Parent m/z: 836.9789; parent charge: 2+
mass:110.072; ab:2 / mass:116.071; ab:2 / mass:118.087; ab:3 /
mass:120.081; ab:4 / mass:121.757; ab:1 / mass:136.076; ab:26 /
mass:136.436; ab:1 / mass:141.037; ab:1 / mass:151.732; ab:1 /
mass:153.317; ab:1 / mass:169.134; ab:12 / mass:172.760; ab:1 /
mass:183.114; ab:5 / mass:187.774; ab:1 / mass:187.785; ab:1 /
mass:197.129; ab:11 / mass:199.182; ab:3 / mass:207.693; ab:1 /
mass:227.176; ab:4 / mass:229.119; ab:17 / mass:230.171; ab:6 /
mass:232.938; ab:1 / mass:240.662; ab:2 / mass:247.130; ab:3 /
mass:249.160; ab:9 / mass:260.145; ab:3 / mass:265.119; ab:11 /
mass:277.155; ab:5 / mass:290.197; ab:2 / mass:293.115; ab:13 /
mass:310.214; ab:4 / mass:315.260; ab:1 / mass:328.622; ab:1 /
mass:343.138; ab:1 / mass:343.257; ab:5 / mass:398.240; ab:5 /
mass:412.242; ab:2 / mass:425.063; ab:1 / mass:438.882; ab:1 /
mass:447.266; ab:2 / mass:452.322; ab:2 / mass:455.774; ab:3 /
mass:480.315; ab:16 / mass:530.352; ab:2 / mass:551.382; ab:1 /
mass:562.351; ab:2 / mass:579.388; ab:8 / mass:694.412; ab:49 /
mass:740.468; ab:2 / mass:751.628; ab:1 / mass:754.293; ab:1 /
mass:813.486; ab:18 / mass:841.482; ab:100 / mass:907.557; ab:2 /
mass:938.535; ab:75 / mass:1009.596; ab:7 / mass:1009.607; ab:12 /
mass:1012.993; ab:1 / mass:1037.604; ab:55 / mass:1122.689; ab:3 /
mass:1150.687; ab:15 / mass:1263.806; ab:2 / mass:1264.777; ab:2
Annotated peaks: 841.48 [b5+] | 938.54 [b6+] | 1037.60 [b7+] | 694.41 [b4+] | 136.08 [Y immonium] | 813.49 [a5+] | 229.12 [y2-H2O+] | 480.32 [b2+] | 1150.69 [b8+] | 293.12 [internal YE] | 169.13 [internal PV-CO] | 1009.61 [a7+] | 265.12 [internal YE-CO] | 197.13 [internal PV] | 249.16 [internal LY-CO] | 579.39 [b3+] | 230.17 [cleaved tag] | 277.16 [internal LY] | 343.26 [b1+] | 310.21 [internal PVI] | 227.18 [internal IL] | 120.08 [F immonium] | 247.13 [y2+] | 118.09 [y1+] | 1122.69 [a8+] | 199.18 [internal IL-CO] | 110.07 [H immonium] | 452.32 [a2+] | 315.26 [a1+]
Assignment: (tmt)-IHVDFPVILYEV
Conf.: almost certain
PTMs: a TMT 6/10/11-plex tag on the N-terminus
Chemical formula: C79[13C]4H126N15[15N]O20
Theoretical neutral mass: 1671.9439 Da
Matched intensity: 88%
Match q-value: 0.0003
Protein match: Tumor suppressor candidate 2 (Tusc2, Q9WVF8)
Measured neutral mass: 1671.943 Da
Stretches of unproven order: L9-Y10

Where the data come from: In terms of species, the sample is from Mus musculus. The study asks how loss of fatty acid 2-hydroxylase (FA2H), the cause of spastic paraplegia 35, changes the protein make-up of central nervous system myelin. Brain myelin from wild-type and FA2H knockout mice aged 6, 13 and 17 months was compared by TMT-labelled quantitative proteomics. Sample conditions: material: brain myelin; mixed conditions: wild type and FA2H knockout at 6, 13 and 17 months. Digested with trypsin. Measured on LTQ Orbitrap Velos. Fragments with a clear isotope pattern were recalculated as singly charged ions.